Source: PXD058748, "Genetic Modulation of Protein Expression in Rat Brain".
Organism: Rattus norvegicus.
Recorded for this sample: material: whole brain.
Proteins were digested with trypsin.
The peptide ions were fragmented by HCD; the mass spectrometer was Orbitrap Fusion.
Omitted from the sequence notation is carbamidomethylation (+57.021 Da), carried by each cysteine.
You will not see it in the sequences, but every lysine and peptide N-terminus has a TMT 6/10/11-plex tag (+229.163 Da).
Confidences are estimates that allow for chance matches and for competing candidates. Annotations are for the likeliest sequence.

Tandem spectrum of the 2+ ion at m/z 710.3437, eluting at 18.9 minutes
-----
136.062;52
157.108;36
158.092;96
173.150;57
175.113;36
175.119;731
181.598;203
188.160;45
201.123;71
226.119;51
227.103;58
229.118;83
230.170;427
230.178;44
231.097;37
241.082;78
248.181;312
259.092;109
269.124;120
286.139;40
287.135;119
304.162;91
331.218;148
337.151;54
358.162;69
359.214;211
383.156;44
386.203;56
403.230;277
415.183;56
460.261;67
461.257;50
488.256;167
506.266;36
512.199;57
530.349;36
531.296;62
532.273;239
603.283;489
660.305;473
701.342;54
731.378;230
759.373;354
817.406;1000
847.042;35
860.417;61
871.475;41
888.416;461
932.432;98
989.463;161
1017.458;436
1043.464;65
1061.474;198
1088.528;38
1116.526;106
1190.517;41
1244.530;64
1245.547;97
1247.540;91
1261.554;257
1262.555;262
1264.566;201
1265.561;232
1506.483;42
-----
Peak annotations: y1 +R 175.119 | y2 +E 304.162 | y3 +V 403.230 | y4 +E 532.273 | y7 +GVE 817.406 | y8 +D 932.432 | y9 +E 1061.474 | b1 +E 359.214 | b2 +E 488.256 | b3 +D 603.283 | b4 +G 660.305 | b5 +V 759.373 | b6 +E 888.416 | b7 +E 1017.458 | b8 +V 1116.526 | y1-H2O 157.108 | y1-NH3 158.092 | y2-NH3 287.135 | y3-NH3 386.203 | y9-H2O 1043.464 | a1 331.218 | a2 460.261 | a5 731.378 | a6 860.417 | a7 989.463 | a8 1088.528 | precursor-H2O++ 701.342 | internal VE-CO 201.123 | internal VE 229.118 | internal EE-CO 231.097 | internal EE-H2O 241.082 | internal EE 259.092 | internal GVE 286.139 | internal VEE 358.162 | internal GVEE 415.183 | intact tag 230.170
Rank 1: EEDGVEEVER
Probability: 0.99
Next best: nothing close
PTMs: only the fixed ones
Chemical formula: C55[13C]4H95N14[15N]O25
Precursor error: +0.0 ppm
Intensity explained: 73%
Backbone bonds with an ion: 9 of 9